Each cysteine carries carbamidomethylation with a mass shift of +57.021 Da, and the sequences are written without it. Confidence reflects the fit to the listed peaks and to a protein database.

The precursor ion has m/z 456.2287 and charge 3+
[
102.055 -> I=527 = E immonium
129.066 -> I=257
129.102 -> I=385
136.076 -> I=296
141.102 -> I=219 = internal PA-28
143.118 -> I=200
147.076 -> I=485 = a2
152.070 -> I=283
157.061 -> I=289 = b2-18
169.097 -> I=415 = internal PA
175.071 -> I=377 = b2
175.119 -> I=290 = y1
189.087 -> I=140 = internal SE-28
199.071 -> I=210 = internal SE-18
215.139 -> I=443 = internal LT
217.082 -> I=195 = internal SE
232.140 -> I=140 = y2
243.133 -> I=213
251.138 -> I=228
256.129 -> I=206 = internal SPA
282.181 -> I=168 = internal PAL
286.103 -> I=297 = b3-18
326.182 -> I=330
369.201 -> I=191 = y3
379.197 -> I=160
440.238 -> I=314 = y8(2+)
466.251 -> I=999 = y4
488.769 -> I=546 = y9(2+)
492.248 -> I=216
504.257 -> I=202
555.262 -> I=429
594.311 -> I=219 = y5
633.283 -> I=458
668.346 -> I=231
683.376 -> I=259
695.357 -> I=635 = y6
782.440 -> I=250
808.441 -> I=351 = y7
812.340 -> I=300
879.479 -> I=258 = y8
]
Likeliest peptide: SSESPALTQPHGR, probability 99%
Mods: none
Molecular formula: C56H91N19O21
Explained intensity: 63%
Organism: Marchantia polymorpha

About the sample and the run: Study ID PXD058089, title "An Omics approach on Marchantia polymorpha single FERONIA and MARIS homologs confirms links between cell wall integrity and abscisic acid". This sample is of Marchantia polymorpha origin. The sample: run type: fraction series; material: thallus with rhizoids; pooled conditions: Tak-1, Tak-2, Mpfer-1, Mpmri-1; extract: strong cation exchange fractionation; fraction: SCX fraction 7. Digested with trypsin. Peptides were fragmented with HCD and the spectra were recorded on Q Exactive Plus.